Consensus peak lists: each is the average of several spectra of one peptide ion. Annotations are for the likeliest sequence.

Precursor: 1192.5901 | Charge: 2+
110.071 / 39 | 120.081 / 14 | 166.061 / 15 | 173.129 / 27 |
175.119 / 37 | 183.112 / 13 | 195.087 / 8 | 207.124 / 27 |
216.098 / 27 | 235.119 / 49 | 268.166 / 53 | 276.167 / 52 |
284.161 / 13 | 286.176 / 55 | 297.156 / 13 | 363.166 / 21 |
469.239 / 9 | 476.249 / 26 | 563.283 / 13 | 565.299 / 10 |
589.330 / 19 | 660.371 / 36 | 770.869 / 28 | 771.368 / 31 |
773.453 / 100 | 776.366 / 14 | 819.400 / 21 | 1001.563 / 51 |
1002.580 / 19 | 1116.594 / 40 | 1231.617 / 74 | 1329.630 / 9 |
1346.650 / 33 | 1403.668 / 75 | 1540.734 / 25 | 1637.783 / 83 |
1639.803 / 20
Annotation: y1 = 175.119; y2 = 276.167; y4 = 476.249; y5 = 589.330; y6 = 660.371; y7 = 773.453; y9 = 1001.563; y10 = 1116.594; y11 = 1231.617; y12 = 1346.650; y13 = 1403.668; y14 = 1540.734; y14²⁺ = 770.869; y15 = 1637.783; y15²⁺ = 819.400; b3 = 286.176; y12-NH3 = 1329.630; b3-H2O = 268.166; int. HG = 195.087; int. PH-CO = 207.124; int. TN = 216.098; int. PH = 235.119; int. TNF = 363.166; Imm-H = 110.071; Imm-F = 120.081; y14²⁺+i = 771.368; y9+i = 1002.580
Putative IDs:
1. IATVTNFPHGN(+0.98)DDIDIALAETR [99%]
Modifications: deamidation on N11
Chemical formula: C103H162N28O37
Calculated mass: 2383.1656 Da
Cleavages seen: 14 of 21
Protein: Deoxyribose-phosphate aldolase (deoC, P0A6L0)
Residues: 70-91
Species: Escherichia coli
Stretches of unproven order: I1-T3, V4-F7, I14-D15, A19-E20

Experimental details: Species sampled: Escherichia coli. Spectra were acquired by HCD fragmentation.